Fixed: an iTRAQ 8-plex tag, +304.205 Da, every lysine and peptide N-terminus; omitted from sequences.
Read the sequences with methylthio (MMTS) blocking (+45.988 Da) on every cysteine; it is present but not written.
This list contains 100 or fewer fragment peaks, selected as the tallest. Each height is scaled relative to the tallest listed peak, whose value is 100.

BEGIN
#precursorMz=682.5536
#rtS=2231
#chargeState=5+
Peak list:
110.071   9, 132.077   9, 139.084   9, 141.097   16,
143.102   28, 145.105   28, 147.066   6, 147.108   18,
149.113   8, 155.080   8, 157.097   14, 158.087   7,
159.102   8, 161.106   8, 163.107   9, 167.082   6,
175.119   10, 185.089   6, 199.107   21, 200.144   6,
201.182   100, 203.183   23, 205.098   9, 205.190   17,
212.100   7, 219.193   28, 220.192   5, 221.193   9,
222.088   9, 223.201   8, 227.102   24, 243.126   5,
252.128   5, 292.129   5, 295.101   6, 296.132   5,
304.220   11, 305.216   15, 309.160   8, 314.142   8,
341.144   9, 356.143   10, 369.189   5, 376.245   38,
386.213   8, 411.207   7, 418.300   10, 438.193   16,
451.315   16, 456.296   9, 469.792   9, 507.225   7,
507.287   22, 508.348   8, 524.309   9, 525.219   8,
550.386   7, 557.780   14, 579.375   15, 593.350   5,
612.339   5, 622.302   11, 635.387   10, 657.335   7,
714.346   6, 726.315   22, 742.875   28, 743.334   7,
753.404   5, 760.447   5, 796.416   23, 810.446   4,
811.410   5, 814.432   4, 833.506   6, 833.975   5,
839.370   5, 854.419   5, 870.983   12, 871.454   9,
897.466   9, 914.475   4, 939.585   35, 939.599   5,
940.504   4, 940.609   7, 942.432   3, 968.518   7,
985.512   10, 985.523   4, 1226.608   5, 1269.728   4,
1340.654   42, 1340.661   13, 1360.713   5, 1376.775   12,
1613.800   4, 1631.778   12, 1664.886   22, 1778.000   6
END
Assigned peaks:
m/z 175.119: y1
m/z 212.100: internal-PGG
m/z 292.129: internal-FGS
m/z 341.144: internal-PGGE
m/z 356.143: internal-PEE
m/z 369.189: y3-NH3
m/z 376.245: b1
m/z 386.213: y3
m/z 438.193: internal-PPGGE
m/z 507.287: b2
m/z 557.780: y10++
m/z 622.302: y11++
m/z 714.346: y13++
m/z 796.416: y7-NH3
m/z 914.475: y8
m/z 939.585: b3
m/z 985.523: y9
m/z 1340.654: y12
m/z 1376.775: b8
m/z 1631.778: y15
m/z 1664.886: b11
Candidate peptides: {"AMKPPGGESSNLFGSPEEATPSSRPNR": "99%"}
Modified residues: only the fixed ones
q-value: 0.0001
Protein: Jupiter microtubule associated homolog 2 (JPT2, Q9H910)
Protein positions: 16-42
Observed mass: 3407.732 Da

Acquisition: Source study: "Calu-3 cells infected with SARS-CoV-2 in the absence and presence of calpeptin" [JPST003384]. Sample source (organism): Homo sapiens. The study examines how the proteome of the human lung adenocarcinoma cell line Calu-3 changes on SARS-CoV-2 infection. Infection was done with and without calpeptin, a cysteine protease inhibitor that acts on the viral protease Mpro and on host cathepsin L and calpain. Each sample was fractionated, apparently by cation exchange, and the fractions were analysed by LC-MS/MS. Experimental condition: strain: Calu-3; material: cells. Peptides were generated by digestion with trypsin. Measured on TripleTOF 5600.